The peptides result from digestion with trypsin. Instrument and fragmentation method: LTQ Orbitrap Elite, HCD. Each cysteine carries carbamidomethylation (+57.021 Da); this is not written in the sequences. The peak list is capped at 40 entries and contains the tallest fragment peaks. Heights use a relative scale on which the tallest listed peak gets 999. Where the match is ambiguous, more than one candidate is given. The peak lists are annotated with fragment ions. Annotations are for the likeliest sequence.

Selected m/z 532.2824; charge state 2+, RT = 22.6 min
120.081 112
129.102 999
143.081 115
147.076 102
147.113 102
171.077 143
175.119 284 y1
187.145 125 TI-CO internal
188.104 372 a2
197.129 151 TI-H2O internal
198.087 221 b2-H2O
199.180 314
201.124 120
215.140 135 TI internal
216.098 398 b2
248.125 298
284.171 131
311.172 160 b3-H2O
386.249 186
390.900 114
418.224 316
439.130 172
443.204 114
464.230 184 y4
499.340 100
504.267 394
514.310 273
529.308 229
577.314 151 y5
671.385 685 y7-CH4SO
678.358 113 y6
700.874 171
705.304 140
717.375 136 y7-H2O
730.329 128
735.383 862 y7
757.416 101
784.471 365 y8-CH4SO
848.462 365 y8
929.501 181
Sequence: NTIGTLAM[Oxidation]AR (confidence 0.99)
Formula: C43H78N14O15S; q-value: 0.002